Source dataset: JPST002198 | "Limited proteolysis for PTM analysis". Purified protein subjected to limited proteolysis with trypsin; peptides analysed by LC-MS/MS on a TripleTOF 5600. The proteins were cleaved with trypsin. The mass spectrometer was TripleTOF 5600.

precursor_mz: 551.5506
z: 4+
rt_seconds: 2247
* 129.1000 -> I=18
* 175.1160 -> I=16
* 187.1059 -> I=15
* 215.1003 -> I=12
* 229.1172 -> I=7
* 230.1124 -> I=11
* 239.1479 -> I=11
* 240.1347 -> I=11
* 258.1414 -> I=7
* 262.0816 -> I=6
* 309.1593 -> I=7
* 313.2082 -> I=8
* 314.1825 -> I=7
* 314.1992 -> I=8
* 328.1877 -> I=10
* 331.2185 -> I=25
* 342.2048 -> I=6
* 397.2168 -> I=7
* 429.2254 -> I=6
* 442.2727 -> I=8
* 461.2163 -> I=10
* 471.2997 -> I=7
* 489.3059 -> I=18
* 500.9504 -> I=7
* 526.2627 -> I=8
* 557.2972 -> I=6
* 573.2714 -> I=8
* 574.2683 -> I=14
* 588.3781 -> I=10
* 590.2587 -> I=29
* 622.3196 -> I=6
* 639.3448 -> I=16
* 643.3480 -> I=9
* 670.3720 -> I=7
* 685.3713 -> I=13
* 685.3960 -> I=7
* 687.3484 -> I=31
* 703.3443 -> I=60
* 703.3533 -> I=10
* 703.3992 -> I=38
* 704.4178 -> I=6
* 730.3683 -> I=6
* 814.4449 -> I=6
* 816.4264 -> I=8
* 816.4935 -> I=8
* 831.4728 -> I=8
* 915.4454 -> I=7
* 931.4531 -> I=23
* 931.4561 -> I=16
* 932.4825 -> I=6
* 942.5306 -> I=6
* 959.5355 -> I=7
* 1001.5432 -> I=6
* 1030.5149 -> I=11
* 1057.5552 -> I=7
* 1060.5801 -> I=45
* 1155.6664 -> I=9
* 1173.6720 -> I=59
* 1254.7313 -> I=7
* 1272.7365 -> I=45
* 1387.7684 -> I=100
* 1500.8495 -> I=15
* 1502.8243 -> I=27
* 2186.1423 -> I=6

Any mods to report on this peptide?
Yes. Reportable: oxidation on M1.

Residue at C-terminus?
R, arginine.

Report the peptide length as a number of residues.
It contains 19 residues.

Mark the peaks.
175.1160 = y1; 331.2185 = y2; 831.4728 = y7; 959.5355 = y8; 1060.5801 = y9; 1173.6720 = y10; 1272.7365 = y11; 1387.7684 = y12; 1500.8495 = y13; 262.0816 = b2; 461.2163 = b4; 590.2587 = b5; 703.3443 = b6; 816.4264 = b7; 931.4561 = b8; 1030.5149 = b9; 313.2082 = y2-H2O; 314.1992 = y2-NH3; 429.2254 = y3-NH3; 258.1414 = y4-H2O²⁺; 573.2714 = y5-NH3; 685.3713 = y6-H2O; 814.4449 = y7-NH3; 1155.6664 = y10-H2O; 1254.7313 = y11-H2O; 397.2168 = b4-CH4SO; 526.2627 = b5-CH4SO; 639.3448 = b6-CH4SO; 187.1059 = internal-DV-CO; 215.1003 = internal-DV; 229.1172 = internal-ID; 230.1124 = internal-TQ; 314.1825 = internal-NKA; 328.1877 = internal-IDV

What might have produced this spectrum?
M(+15.99)NKAELIDVLTQKLGSDRR
Match probability: 99%

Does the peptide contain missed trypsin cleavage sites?
3, after K3, K13 and R18.

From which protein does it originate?
DNA-binding protein HupB (hupB, P9WMK7, Mycobacterium tuberculosis), residues 3 to 21.